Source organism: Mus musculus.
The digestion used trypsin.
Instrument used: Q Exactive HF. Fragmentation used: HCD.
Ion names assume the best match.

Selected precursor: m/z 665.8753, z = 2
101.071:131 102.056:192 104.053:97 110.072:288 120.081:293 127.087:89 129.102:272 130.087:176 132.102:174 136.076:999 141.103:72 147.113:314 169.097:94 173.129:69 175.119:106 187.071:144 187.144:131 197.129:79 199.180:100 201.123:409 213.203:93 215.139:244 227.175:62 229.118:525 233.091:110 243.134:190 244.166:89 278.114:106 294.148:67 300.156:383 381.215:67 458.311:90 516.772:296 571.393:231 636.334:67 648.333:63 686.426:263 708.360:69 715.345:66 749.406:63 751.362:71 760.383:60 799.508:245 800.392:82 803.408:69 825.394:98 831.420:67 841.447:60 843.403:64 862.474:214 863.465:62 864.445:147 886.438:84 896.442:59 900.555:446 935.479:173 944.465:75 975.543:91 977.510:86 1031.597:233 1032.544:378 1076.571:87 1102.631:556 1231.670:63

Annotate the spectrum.
102.06 is Imm-E; 104.05 is Imm-M; 175.12 is y1; 201.12 is a2; 229.12 is b2; 300.16 is b3; 458.31 is y4; 571.39 is y5; 686.43 is y6; 799.51 is y7; 900.56 is y8; 944.47 is b9; 1031.60 is y9; 1102.63 is y10; 1231.67 is y11

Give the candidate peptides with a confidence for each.
VEAMTLDLAVLR
Posterior probability: 99%
Alternatives: nothing close
Probable second peptide in the scan: EGIPALDNFLDK [z=2] - 147.11 is y1; 187.07 is b2; 636.33 is y5; 751.36 is y6; 864.45 is y7; 935.48 is y8; 1032.54 is y9